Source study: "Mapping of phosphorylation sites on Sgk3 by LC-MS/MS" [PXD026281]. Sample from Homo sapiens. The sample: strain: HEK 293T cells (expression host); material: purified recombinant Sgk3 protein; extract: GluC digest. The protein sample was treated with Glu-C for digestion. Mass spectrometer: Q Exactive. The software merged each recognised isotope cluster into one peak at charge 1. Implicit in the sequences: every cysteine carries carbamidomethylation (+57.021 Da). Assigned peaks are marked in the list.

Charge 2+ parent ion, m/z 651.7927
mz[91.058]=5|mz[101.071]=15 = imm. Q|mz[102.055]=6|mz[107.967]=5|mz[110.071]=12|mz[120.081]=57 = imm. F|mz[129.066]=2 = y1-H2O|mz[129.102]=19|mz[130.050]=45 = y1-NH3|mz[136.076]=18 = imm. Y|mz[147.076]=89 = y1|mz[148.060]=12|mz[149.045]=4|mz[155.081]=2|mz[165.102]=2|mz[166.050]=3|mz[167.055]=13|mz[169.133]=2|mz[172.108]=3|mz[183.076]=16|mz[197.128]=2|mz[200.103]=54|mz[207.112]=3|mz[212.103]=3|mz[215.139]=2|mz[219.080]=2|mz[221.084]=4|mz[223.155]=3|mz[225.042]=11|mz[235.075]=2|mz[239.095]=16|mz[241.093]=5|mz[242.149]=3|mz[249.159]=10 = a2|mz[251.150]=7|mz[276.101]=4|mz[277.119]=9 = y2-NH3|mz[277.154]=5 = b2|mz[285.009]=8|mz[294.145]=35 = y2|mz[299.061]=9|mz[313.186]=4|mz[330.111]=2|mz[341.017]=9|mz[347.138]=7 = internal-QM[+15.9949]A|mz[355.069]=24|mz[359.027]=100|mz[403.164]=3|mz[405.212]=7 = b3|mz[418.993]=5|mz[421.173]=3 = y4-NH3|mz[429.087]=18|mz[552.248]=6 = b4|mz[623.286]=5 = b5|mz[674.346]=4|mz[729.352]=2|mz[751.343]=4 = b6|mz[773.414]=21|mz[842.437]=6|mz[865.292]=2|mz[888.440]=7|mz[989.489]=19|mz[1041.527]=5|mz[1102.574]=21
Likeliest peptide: YLQM[+15.9949]AQNGSFQ
Reliability: 99%
Modifications: oxidation on M4; Precursor error: -0.1 ppm; Intensity explained: 39%; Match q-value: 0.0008; Precursor neutral mass: 1301.571 Da; Order not fixed by the main ion series: Y1-L2, N7-S9